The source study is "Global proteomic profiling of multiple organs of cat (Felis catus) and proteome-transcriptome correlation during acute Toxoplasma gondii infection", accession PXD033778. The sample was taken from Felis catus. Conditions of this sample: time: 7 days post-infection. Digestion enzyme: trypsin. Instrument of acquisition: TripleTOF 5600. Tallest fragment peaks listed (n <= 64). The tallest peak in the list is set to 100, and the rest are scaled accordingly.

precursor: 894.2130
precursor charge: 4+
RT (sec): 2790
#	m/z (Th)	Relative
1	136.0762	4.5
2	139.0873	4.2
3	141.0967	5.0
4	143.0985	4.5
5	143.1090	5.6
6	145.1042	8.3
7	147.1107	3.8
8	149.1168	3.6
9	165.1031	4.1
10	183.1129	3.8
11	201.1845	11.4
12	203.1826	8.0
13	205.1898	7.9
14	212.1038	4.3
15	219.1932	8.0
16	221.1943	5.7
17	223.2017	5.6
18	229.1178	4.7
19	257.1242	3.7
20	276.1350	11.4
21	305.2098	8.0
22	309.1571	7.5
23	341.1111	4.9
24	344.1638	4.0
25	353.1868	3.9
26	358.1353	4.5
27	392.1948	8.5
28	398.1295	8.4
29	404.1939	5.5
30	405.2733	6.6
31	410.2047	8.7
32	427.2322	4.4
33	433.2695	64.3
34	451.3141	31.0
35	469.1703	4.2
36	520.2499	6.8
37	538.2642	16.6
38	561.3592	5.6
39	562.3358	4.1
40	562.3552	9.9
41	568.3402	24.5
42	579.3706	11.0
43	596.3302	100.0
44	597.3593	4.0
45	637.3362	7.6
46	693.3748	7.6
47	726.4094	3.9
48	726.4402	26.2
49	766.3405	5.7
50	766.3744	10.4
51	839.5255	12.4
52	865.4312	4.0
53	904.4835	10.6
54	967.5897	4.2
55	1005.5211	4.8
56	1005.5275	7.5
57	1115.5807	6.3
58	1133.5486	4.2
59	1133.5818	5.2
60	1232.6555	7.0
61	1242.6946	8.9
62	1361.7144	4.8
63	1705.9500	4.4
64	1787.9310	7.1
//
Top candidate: [iTRAQ8plex]-QYPPNTQVEVQNDGAESAVFQQLFQK[iTRAQ8plex], firm, 99%
Modified residues: an iTRAQ 8-plex tag on the N-terminus and an iTRAQ 8-plex tag on K26 | Chemical formula: C145[13C]14H245N41[15N]2O50 | Error: -3.7 ppm | Cleavages seen: 14 of 25 | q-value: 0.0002 | Source protein: Villin-1 (VIL1, A0ABI7YPH3) | Location: 323-348 | Species: Felis catus | Measured neutral mass: 3572.823 Da | Order taken from the database: P4-N5, V10-V19, F20-Q21
Peak labels: 136.0762 is immonium Y; 212.1038 is PN internal; 229.1178 is VE internal; 257.1242 is QQ internal; 276.1350 is FQ internal; 305.2098 is tag ion; 358.1353 is QND internal; 404.1939 is FQQ internal; 405.2733 is a_1; 433.2695 is b_1; 451.3141 is y_1; 561.3592 is y_2-H2O; 562.3552 is y_2-NH3; 568.3402 is a_2; 579.3706 is y_2; 596.3302 is b_2; 693.3748 is b_3; 726.4402 is y_3; 839.5255 is y_4; 904.4835 is b_5; 967.5897 is y_5; 1005.5275 is b_6; 1115.5807 is b_7-H2O; 1133.5818 is b_7; 1232.6555 is b_8; 1242.6946 is y_7; 1361.7144 is b_9